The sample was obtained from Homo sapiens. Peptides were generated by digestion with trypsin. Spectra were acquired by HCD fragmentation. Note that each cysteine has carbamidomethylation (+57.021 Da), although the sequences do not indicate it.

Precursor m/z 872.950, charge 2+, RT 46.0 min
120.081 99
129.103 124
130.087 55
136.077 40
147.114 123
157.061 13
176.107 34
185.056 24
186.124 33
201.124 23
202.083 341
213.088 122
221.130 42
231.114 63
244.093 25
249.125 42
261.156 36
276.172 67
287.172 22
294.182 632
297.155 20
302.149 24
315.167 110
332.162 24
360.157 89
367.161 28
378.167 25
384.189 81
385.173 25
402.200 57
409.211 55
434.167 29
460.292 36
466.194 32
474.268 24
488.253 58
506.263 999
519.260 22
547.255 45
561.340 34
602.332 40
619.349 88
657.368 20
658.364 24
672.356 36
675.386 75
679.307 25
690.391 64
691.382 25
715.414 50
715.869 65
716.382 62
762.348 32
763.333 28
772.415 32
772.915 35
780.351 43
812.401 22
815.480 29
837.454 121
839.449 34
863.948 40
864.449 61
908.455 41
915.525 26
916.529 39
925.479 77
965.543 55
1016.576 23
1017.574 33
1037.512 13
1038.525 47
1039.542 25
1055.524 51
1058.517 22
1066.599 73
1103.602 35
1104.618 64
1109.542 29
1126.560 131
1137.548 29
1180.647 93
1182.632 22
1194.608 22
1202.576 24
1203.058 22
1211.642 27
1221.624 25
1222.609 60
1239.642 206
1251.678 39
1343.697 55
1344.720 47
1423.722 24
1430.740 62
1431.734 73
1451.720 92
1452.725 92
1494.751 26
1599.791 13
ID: SNLSYNTKFAIPDFK
How sure: firm, 99%
Calculated monoisotopic mass: 1743.8832 Da
Bonds covered: 13 of 14
Source protein: V-type proton ATPase subunit C 2 (ATP6V1C2, Q8NEY4)
Taxon: Homo sapiens
Precursor neutral mass: 1743.885 Da
Order taken from the database: S1-N2
Fragment annotation:
506.263 y4
294.182 y2
202.083 b2
1239.642 b11
1126.560 b10
129.103 y1-H2O
147.114 y1
213.088 int(PD)
837.454 y7
315.167 b3
120.081 imm(F)
1180.647 y10
1451.720 b13
1452.725 b13 isotope
360.157 int(PDF)
619.349 y5
384.189 b4-H2O
1066.599 y9
1431.734 y12 isotope
276.172 y2-H2O
715.869 y12^2+
690.391 y6
1430.740 y12
864.449 precursor-H2O^2+ isotope
1222.609 b11-NH3
488.253 y4-H2O
402.200 b4
1343.697 y11
965.543 y8
130.087 y1-NH3
409.211 y3
1055.524 b9
547.255 b5-H2O
780.351 b7
908.455 b8
136.077 imm(Y)
863.948 precursor-H2O^2+
460.292 int(KFAI)
672.356 y11^2+
772.915 y13^2+ isotope
762.348 b7-H2O
772.415 y13^2+
466.194 int(SYNT)
1109.542 b10-NH3
763.333 b7-NH3
1211.642 a11
1221.624 b11-H2O
385.173 b4-NH3
679.307 b6
1423.722 a13
185.056 b2-NH3
474.268 y8-H2O^2+
201.124 int(LS)
519.260 b9-H2O^2+
287.172 a3
297.155 b3-H2O
1037.512 b9-H2O